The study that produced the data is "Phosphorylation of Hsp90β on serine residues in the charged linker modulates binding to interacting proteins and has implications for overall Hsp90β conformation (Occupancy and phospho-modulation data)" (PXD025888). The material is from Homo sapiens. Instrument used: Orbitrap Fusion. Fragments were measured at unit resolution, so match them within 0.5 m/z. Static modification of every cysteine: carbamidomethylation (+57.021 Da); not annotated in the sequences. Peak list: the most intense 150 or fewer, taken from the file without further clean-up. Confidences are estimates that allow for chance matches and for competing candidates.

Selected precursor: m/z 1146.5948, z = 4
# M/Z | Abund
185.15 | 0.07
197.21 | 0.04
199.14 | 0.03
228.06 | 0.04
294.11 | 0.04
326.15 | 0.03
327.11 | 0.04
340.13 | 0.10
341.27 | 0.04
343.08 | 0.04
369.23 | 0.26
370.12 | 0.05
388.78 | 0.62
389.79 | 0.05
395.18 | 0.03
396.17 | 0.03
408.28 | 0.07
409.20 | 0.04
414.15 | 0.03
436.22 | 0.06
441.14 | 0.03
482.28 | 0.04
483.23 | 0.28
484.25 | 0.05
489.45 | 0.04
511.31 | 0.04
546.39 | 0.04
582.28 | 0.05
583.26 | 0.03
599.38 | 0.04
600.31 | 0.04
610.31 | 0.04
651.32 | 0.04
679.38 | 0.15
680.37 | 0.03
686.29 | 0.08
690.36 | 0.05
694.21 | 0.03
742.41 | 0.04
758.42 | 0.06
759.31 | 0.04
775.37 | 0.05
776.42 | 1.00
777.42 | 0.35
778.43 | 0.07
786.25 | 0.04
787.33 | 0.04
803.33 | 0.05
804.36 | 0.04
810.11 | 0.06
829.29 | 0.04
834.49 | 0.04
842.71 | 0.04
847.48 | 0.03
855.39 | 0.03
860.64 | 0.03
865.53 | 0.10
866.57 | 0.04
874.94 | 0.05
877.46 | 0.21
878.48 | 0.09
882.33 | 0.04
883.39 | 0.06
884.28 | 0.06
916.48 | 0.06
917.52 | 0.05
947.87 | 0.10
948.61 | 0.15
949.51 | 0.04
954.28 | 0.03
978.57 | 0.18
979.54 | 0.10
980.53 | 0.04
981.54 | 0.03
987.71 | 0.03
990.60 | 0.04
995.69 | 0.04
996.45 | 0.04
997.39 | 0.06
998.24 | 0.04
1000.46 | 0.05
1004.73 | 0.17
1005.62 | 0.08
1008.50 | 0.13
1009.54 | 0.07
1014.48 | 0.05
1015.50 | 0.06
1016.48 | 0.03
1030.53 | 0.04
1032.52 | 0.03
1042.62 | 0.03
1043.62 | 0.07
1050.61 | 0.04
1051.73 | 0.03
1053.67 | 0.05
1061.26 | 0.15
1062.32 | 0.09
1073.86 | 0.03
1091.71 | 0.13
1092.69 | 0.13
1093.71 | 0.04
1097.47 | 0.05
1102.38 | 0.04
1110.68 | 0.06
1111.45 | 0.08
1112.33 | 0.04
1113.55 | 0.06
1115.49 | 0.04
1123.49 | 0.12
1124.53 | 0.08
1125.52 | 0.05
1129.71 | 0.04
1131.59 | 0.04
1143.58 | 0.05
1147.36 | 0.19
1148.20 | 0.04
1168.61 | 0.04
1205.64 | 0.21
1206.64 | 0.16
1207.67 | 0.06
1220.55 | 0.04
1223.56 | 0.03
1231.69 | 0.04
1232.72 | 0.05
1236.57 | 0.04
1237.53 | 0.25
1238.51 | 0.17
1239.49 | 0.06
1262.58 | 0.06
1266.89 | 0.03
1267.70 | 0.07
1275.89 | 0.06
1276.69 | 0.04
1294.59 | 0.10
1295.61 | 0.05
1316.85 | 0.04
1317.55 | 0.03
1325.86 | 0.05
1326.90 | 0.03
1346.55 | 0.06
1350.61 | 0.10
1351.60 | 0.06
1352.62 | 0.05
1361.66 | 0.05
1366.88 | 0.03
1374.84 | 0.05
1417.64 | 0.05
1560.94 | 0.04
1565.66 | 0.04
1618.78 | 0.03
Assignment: K[+8.0142]THLYTLILNPDNSFEILVDQSVVNSGNLLNDMTPPVNPSR[+10.0083] (prob. 99%)
PTMs: a heavy SILAC label on K1 and a heavy SILAC label on R41; Molecular formula: C189[13C]12H322N48[15N]6O65S; Theoretical neutral mass: 4582.3496 Da; Mass error: +0.1 ppm; Source protein: Calnexin (CANX, P27824); Protein positions: 234-274
Assignments:
mz,ion
185.15,y1
369.23,y3
483.23,y4
582.28,y5
679.38,y6
340.13,y6^2
776.42,y7
388.78,y7^2
877.46,y8
1008.50,y9
1123.49,y10
1237.53,y11
1350.61,y12
651.32,b5
865.53,b7
978.57,b8
1091.71,b9
1205.64,b10
1618.78,b14
947.87,b16^2
1004.73,b17^2
758.42,y7-18
1220.55,y11-17
847.48,b7-18
1061.26,y20^2 or b18^2
370.12,y3 isotope
484.25,y4 isotope
680.37,y6 isotope
777.42,y7 isotope
866.57,b7 isotope
878.48,y8 isotope
979.54,b8 isotope
1009.54,y9 isotope
1124.53,y10 isotope
1206.64,b10 isotope
1238.51,y11 isotope
1351.60,y12 isotope